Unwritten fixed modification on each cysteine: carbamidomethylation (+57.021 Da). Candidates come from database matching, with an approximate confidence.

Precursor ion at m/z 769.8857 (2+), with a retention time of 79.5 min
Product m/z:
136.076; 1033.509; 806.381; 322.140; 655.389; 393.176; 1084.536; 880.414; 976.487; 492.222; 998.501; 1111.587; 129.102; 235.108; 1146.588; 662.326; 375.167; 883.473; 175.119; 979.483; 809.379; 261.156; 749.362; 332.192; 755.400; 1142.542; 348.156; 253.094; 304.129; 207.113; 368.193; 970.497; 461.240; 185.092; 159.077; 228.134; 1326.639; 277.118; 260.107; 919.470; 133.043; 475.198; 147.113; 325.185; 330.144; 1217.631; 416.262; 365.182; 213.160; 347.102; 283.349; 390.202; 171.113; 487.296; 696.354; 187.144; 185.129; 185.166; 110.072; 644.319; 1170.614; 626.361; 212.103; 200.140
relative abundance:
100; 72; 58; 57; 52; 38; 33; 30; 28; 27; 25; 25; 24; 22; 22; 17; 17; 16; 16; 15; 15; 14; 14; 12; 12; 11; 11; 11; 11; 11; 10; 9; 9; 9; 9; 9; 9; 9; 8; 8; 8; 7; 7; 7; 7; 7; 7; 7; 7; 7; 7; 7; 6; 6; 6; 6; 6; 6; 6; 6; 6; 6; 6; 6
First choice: SAYALGGLGSGLCANK
ID confidence: very strong, 99%
PTMs: only the fixed ones; Elemental formula: C65H107N19O22S; Precursor error: +0.6 ppm; Cleavages seen: 13 of 15; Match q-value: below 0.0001; Source protein: Carbamoyl-phosphate synthase [ammonia], mitochondrial (cps1, A0A8C4GJF9); Position in protein: 613-628; Species: Dicentrarchus labrax
Matched peaks:
129.102,y(1)-H2O
133.043,Imm-C(cam)
136.076,Imm-Y
147.113,y(1)
159.077,b(2)
171.113,internal-LG
185.129,internal-AL
207.113,internal-AY-CO
228.134,internal-LGG
235.108,internal-AY
261.156,y(2)
304.129,b(3)-H2O
322.140,b(3)
332.192,y(3)
365.182,a(4)
375.167,b(4)-H2O
393.176,b(4)
475.198,y(4)-NH3
492.222,y(4)
662.326,y(6)
749.362,y(7)
806.381,y(8)
919.470,y(9)
976.487,y(10)
1033.509,y(11)
1146.588,y(12)
1217.631,y(13)
Probable second peptide in the scan: ITPSYVAFTAEGER (2+, m/z 770.89): y(1) 175.119, y(7) 809.379, y(8) 880.414, y(9) 979.483, y(10) 1142.542, y(12) 1326.639

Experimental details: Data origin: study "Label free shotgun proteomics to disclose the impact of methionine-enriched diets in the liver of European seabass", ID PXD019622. This sample is of Dicentrarchus labrax origin. Enzyme: trypsin. Note that the instrument was Q Exactive.